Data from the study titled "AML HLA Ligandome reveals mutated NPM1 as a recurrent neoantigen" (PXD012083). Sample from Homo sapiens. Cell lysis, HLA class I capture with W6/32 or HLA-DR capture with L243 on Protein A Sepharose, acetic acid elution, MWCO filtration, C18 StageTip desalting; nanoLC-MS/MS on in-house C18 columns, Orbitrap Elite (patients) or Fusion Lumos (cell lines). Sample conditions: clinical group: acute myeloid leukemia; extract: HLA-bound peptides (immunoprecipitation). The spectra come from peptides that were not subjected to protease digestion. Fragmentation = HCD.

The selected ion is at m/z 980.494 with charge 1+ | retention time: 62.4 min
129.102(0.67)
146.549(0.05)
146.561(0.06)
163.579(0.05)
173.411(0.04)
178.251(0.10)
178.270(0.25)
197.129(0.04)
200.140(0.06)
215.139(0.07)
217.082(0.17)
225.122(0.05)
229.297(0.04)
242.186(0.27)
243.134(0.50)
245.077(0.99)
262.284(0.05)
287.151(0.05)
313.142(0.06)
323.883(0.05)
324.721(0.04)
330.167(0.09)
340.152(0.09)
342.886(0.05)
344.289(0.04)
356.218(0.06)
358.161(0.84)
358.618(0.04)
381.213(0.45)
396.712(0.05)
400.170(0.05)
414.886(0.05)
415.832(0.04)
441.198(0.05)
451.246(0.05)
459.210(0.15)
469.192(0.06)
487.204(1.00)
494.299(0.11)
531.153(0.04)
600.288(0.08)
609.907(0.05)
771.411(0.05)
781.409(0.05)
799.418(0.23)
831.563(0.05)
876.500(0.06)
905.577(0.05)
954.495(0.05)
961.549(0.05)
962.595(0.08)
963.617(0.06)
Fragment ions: 381.21 y3, 494.30 y4, 245.08 b2, 358.16 b3, 487.20 b4, 600.29 b5, 799.42 b7, 469.19 b4-H2O, 781.41 b7-H2O, 217.08 a2, 330.17 a3, 459.21 a4, 200.14 int KA, 215.14 int EL-CO, 225.12 int EL-H2O, 242.19 int IK, 243.13 int EL, 356.22 int LEI
Rank 1: DELEIKAY (0.98)
Modified residues: none
Elemental formula: C44H69N9O16
Calculated mass: 979.4862 Da
Explained intensity: 67%
Protein: Integrator complex subunit 11 (INTS11, Q5TA45)
Location: 146-153
Precursor neutral mass: 979.487 Da
Residues the ladder does not order: D1-E2, K6-A7